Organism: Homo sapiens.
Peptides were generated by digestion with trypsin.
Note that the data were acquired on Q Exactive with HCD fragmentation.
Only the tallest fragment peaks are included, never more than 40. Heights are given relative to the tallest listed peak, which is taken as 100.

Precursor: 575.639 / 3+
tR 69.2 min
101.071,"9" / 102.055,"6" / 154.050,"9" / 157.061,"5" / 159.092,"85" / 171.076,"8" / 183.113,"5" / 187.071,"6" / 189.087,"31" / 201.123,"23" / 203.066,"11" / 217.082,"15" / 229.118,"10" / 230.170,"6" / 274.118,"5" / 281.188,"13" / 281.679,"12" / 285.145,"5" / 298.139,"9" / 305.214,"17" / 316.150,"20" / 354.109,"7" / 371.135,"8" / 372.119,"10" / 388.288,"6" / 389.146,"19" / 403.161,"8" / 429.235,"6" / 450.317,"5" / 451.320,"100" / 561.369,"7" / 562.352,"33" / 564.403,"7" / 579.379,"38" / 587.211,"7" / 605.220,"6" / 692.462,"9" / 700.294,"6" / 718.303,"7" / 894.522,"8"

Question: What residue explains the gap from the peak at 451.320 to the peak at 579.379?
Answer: The residue mass of glutamine (Q) is 128.059, which matches the gap of 128.059.

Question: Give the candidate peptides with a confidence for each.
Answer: SEWSDLLSDLQK(tmtpro) - 99%

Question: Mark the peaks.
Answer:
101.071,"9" imm(Q) / 102.055,"6" imm(E) / 154.050,"9" n/a / 157.061,"5" n/a / 159.092,"85" imm(W) / 171.076,"8" n/a / 183.113,"5" internal-LS-H2O / 187.071,"6" n/a / 189.087,"31" a2 / 201.123,"23" internal-LS / 203.066,"11" internal-SD / 217.082,"15" b2 / 229.118,"10" internal-DL / 230.170,"6" n/a / 274.118,"5" internal-WS / 281.188,"13" n/a / 281.679,"12" y2-NH3++ / 285.145,"5" n/a / 298.139,"9" internal-SDL-H2O / 305.214,"17" intact tag / 316.150,"20" internal-SDL / 354.109,"7" n/a / 371.135,"8" internal-WSD-H2O / 372.119,"10" n/a / 388.288,"6" n/a / 389.146,"19" internal-WSD / 403.161,"8" b3 / 429.235,"6" internal-SDLL / 450.317,"5" n/a / 451.320,"100" y1 / 561.369,"7" y2-H2O / 562.352,"33" y2-NH3 / 564.403,"7" n/a / 579.379,"38" y2 / 587.211,"7" b5-H2O / 605.220,"6" b5 / 692.462,"9" y3 / 700.294,"6" b6-H2O / 718.303,"7" b6 / 894.522,"8" y5

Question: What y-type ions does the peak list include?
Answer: y1, y2, y3 and y5.

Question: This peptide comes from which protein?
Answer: ATP-dependent 6-phosphofructokinase, muscle type (PFKM, P08237), residues 130 to 141.

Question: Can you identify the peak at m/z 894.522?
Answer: The peak at m/z 894.522 is assigned to y5, which represents the last 5 residues (SDLQK), charge 1+.